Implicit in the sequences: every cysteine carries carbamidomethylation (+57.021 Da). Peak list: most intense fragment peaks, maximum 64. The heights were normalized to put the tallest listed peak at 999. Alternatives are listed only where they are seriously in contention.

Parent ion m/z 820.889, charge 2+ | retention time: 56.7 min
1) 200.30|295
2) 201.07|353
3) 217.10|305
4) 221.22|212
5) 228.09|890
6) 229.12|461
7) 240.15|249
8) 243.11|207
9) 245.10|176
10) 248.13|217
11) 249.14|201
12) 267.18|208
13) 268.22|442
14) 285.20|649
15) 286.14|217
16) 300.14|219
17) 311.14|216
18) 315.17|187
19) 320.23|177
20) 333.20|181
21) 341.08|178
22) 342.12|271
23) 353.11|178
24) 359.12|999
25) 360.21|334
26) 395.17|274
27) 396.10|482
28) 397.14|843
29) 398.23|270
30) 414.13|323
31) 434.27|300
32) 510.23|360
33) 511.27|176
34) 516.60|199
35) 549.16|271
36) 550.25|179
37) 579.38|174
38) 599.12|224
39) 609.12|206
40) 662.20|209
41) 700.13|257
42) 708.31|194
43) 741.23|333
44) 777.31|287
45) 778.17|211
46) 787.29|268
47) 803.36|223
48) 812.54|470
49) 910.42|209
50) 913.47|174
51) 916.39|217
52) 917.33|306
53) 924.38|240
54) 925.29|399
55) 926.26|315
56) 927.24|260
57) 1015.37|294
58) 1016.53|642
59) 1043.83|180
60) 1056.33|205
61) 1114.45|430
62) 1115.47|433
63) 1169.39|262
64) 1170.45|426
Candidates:
  NLMLNMFDIDTEGK (prob. 99%)
Modified residues: none; Monoisotopic mass: 1639.7586 Da; Intensity explained: 25%; Order not fixed by the main ion series: N1-L2, N5-M6, E12-K14
Ion assignments: 359.12 b(3) | 228.09 b(2) | 360.21 b(3) 13C | 434.27 y(4) | 777.31 y(7) | 549.16 y(5) | 342.12 b(3)-NH3 | 1169.39 y(10) | 700.13 b(6)-NH3 | 924.38 y(8) | 662.20 y(6) | 315.17 y(3)-H2O | 333.20 y(3) | 341.08 b(3)-H2O

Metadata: The specimen is from Bacillus subtilis subsp. subtilis NCIB 3610 = ATCC 6051 = DSM 10. Experimental condition: strain: NCIB 3610; material: pellicle biofilm cells; time: 28 h. The protease here was trypsin. Precursors were fragmented using HCD. Fragments were measured at unit resolution, so match them within 0.5 m/z.